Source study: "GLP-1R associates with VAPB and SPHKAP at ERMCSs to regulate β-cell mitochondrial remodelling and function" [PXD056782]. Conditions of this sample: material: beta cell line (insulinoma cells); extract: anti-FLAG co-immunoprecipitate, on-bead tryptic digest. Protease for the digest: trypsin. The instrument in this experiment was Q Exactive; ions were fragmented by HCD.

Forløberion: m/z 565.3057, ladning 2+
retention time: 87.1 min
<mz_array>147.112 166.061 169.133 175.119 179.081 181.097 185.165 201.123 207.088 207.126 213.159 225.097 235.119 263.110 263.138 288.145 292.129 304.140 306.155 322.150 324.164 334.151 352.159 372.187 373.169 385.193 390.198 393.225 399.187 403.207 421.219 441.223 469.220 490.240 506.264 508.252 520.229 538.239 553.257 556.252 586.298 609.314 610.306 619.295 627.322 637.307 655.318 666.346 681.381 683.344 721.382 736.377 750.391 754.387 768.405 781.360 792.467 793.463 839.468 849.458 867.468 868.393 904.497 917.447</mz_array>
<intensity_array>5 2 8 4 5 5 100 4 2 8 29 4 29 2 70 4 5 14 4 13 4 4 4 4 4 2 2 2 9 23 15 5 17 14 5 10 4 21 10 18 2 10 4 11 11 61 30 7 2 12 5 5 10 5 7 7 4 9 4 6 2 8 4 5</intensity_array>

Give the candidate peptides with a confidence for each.
LVFSPHSVPF
Confidence: 0.99
Close rivals: none found

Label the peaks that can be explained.
| m/z | ion |
|---|---|
| 185.17 | a2 |
| 263.14 | y2 |
| 213.16 | b2 |
| 469.22 | int(FSPH) |
| 421.22 | int(PHSV) |
| 304.14 | int(SPH-H2O) |
| 322.15 | int(SPH) |
| 683.34 | y6 |
| 750.39 | b7-H2O |
| 768.41 | b7 |
| 849.46 | b8-H2O |
| 917.45 | y8 |
| 324.16 | int(HSV) |
| 306.16 | int(HSV-H2O) |
| 586.30 | y5 |
| 867.47 | b8 |

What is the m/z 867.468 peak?
m/z: 867.468 | Ion: b8 | Description: the first 8 residues (LVFSPHSV), charge 1+

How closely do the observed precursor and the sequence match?
We calculate m/z 565.3057, so the error is +0.1 ppm.

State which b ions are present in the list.
b2, b7 and b8.